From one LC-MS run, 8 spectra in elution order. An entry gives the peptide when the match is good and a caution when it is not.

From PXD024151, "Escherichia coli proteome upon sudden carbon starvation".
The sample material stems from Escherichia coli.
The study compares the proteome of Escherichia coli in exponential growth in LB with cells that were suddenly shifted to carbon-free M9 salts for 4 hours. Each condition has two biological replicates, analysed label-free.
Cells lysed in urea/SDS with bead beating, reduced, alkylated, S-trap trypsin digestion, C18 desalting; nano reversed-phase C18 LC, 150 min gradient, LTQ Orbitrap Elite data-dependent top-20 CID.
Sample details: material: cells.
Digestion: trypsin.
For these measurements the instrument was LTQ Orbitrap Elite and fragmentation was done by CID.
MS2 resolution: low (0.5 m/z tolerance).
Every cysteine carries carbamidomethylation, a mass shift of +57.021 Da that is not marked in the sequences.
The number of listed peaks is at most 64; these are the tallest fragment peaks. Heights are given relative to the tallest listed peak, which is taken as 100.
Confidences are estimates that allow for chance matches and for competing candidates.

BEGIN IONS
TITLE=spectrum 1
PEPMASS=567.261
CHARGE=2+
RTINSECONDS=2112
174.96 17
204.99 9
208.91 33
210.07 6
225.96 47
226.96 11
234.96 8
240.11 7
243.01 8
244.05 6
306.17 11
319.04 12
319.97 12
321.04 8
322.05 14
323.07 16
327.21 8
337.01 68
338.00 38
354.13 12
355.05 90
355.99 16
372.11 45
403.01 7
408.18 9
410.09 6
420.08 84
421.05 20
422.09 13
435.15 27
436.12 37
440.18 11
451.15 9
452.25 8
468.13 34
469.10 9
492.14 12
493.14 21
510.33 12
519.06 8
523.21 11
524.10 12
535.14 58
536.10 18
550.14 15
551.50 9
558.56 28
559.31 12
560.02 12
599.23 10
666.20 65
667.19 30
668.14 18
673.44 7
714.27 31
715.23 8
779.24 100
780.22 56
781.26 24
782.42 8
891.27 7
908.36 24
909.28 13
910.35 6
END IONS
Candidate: N(-nh3)KELMDNMR 0.85; anything else 0.15
PTMs: ammonia loss on N1
Protein: Trigger factor (tig, P0A851)
Protein positions: 391-399
Order not shown by the fragments: N1-K2
Assignments: y1 at 174.96 | b2-NH3 at 208.91 | b2 at 225.96 | y2 at 306.17 | a3 at 327.21 | b3-H2O at 337.01 | b3 at 355.05 | b3 13C at 355.99 | y3-NH3 at 403.01 | y3 at 420.08 | y3 13C at 421.05 | a4 at 440.18 | b4-NH3 at 451.15 | b4 at 468.13 | b4 13C at 469.10 | y4 at 535.14 | y4 13C at 536.10 | b5 at 599.23 | y5 at 666.20 | y5 13C at 667.19 | b6 at 714.27 | b6 13C at 715.23 | y6 at 779.24 | y6 13C at 780.22 | y7-NH3 at 891.27 | y7 at 908.36 | y7 13C at 909.28

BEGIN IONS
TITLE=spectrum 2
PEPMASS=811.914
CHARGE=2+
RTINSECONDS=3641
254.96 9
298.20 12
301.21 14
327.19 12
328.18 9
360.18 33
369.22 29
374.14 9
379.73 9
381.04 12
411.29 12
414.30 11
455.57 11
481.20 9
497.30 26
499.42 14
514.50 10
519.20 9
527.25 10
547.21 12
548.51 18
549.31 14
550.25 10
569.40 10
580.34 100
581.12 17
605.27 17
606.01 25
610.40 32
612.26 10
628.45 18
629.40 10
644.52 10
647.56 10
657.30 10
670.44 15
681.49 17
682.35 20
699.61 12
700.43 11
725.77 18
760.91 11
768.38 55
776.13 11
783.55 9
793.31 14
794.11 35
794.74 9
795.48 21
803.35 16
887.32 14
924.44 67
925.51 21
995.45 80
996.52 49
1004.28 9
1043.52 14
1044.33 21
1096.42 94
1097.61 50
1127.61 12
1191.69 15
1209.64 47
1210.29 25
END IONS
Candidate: GDGAILTATQN(deam)GYGKR 0.98
PTMs: deamidation on N11
Protein: DNA gyrase subunit A (gyrA, P0AES4)
Protein positions: 740-755
Order not shown by the fragments: D2-A4, T9-N11, G12-Y13, G14-R16
Assignments: b4 at 301.21 | y3 at 360.18 | b5 at 414.30 | b6 at 527.25 | y5 at 580.34 | y11^2 at 605.27 | b7-H2O at 610.40 | b7 at 628.45 | b7 13C at 629.40 | y15^2 at 783.55 | y8 at 924.44 | y8 13C at 925.51 | y9 at 995.45 | y9 13C at 996.52 | b11 at 1043.52 | y10 at 1096.42 | y10 13C at 1097.61 | y11 at 1209.64

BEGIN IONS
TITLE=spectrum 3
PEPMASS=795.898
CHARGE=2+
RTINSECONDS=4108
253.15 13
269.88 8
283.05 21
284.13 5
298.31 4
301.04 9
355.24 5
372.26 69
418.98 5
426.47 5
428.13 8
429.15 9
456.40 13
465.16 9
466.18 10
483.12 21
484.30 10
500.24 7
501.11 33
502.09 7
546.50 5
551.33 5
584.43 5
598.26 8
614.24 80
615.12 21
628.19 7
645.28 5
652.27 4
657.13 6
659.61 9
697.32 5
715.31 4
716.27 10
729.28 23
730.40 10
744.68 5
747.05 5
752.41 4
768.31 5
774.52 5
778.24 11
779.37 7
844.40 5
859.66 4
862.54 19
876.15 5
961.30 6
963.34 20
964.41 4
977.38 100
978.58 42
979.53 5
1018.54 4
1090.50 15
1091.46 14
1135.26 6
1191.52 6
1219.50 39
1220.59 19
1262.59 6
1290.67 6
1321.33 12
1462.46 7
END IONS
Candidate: LRGETASFDIEAN(-nh3)GK 0.75; anything else 0.25
Assignments: b2-NH3 at 253.15 | y3-H2O at 283.05 | y3 at 301.04 | y4 at 372.26 | a4 at 428.13 | y5-H2O at 483.12 | y5 at 501.11 | y5 13C at 502.09 | y6 at 614.24 | y6 13C at 615.12 | b6 at 628.19 | b7-H2O at 697.32 | b7 at 715.31 | y7 at 729.28 | y7 13C at 730.40 | b8-H2O at 844.40 | b8 at 862.54 | y9 at 963.34 | y9 13C at 964.41 | b9 at 977.38 | b9 13C at 978.58 | b10 at 1090.50 | a11 at 1191.52 | b11 at 1219.50 | b11 13C at 1220.59 | a12 at 1262.59 | b12 at 1290.67 | y13 at 1321.33

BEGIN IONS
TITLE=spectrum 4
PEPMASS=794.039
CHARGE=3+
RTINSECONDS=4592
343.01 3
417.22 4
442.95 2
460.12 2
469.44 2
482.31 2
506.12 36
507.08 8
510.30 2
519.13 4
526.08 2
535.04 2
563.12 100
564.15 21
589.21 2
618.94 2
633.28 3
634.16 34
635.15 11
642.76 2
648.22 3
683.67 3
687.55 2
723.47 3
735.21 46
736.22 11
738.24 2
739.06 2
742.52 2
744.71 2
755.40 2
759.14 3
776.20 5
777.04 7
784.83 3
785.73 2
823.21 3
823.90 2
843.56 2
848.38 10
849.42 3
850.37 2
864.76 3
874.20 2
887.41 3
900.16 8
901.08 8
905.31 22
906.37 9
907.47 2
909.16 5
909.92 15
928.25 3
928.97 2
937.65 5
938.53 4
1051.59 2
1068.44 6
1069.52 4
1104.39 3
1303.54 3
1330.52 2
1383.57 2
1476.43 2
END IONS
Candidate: TASSGDYN(-nh3)KNQYYGITAGPAYR 0.35; TASSGDYNKN(-nh3)QYYGITAGPAYR 0.25; TASSGDYNKNQ(-nh3)YYGITAGPAYR 0.10; anything else 0.30
The fragments leave the site open.
Assignments (top candidate): y4 at 506.12 | y4 13C at 507.08 | b6 at 519.13 | y5 at 563.12 | y5 13C at 564.15 | y6 at 634.16 | y6 13C at 635.15 | y7 at 735.21 | y7 13C at 736.22 | b15^2 at 823.21 | y8 at 848.38 | y8 13C at 849.42 | b16-H2O^2 at 864.76 | y9-H2O at 887.41 | b17-H2O^2 at 900.16 | b17-NH3^2 at 901.08 | y9 at 905.31 | y9 13C at 906.37 | y10 at 1068.44 | y10 13C at 1069.52 | y20^2 at 1104.39

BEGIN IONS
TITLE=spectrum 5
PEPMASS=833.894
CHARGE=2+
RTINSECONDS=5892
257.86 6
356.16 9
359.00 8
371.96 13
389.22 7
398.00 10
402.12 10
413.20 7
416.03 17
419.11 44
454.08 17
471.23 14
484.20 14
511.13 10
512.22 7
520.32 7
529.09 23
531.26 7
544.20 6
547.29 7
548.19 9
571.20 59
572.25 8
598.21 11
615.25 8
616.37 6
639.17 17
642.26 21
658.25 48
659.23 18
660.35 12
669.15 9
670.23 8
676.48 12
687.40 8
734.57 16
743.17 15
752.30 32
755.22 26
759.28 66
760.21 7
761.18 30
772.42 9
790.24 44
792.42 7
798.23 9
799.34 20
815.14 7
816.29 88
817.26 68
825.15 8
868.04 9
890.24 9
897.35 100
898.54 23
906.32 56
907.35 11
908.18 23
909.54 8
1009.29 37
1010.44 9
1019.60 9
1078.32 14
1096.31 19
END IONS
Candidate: N(-nh3)GYQDSLFTSPEVAR 0.30; NGYQ(-nh3)DSLFTSPEVAR 0.10; anything else 0.60
The fragments leave the site open.
Assignments (top candidate): y5 at 571.20 | y5 13C at 572.25 | y6 at 658.25 | y6 13C at 659.23 | b7-H2O at 743.17 | y7 at 759.28 | y7 13C at 760.21 | b7 at 761.18 | b8-H2O at 890.24 | y8 at 906.32 | y8 13C at 907.35 | b8 at 908.18 | b9 at 1009.29 | b9 13C at 1010.44 | b10-H2O at 1078.32 | b10 at 1096.31

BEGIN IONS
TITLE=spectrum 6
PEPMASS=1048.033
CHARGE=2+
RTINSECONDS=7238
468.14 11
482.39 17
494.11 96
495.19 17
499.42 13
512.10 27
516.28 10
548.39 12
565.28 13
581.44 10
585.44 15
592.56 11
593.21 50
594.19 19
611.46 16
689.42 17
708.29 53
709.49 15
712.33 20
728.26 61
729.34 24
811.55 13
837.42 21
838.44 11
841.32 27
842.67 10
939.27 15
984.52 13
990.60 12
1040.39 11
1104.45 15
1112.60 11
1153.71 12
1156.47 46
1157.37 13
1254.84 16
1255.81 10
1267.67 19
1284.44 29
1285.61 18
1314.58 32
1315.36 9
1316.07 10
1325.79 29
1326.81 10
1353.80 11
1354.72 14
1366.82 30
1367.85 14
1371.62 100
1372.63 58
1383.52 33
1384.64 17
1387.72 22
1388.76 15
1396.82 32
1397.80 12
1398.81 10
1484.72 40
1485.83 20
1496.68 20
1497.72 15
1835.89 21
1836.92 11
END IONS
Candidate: ANGAN(-nh3)TVIGPLNWDEKGDLK 0.20; AN(-nh3)GANTVIGPLNWDEKGDLK 0.15; anything else 0.65
The fragments leave the site open.
Assignments (top candidate): b6-H2O at 494.11 | b6 at 512.10 | b7-H2O at 593.21 | y6 at 689.42 | y9 at 1104.45 | y11 at 1314.58 | y12 at 1371.62 | y12 13C at 1372.63 | y13 at 1484.72 | y13 13C at 1485.83 | b18 or y17-NH3 at 1835.89

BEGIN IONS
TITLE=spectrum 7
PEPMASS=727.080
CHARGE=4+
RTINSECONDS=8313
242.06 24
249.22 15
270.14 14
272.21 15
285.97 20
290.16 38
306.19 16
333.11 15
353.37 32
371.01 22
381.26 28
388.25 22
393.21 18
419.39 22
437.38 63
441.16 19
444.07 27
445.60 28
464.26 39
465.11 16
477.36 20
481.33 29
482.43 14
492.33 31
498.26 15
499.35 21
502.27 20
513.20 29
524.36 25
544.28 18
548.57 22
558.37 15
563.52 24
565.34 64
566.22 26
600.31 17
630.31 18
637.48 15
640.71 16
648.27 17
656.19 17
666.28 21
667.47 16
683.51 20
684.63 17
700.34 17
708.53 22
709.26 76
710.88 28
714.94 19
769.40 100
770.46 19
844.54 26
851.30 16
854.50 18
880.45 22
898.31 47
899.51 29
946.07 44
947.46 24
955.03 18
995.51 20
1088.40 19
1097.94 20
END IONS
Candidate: EGVITVEDGTGLQDELDVVEGM(ox)QFDR with a potassium ion in place of a proton (+37.956 Da); the site is not settled 0.40; anything else 0.60
Assignments: y2-H2O at 272.21 | y2 at 290.16 | b3-H2O at 306.19 | y3 or b4 at 437.38 | y4 at 565.34 | y4 13C at 566.22 | b6 at 637.48 | y6 at 769.40 | y6 13C at 770.46 | y7-H2O at 880.45 | y7 at 898.31 | y7 13C at 899.51 | b18-H2O^2 at 946.07 | b18^2 at 955.03

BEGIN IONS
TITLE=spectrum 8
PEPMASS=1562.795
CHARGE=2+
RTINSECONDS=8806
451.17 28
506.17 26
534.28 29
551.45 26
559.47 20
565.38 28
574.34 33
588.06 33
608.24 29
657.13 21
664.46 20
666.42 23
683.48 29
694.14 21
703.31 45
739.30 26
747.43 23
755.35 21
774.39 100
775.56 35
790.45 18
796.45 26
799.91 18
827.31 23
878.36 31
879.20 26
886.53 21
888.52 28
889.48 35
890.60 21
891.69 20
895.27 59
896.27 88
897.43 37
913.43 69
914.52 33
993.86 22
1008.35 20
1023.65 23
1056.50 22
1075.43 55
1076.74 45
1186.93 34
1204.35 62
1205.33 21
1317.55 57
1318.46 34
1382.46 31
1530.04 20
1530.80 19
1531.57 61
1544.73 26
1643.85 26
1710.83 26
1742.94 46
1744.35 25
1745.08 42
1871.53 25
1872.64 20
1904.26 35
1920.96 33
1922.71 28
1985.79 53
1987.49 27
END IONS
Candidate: CKTTIN(-nh3)LVPENEVLNVLEGEDAETNALR 0.35; anything else 0.65
Assignments: y5 at 574.34 | y6 at 703.31 | y7 at 774.39 | y7 13C at 775.56 | b7-H2O at 796.45 | y8 at 889.48 | y8 13C at 890.60 | b8 at 913.43 | b8 13C at 914.52 | y10 at 1075.43 | y11 at 1204.35 | y11 13C at 1205.33 | y12 at 1317.55 | y12 13C at 1318.46 | b12 at 1382.46 | y15 at 1643.85 | y16 at 1742.94 | b17 at 1920.96 | y18 at 1985.79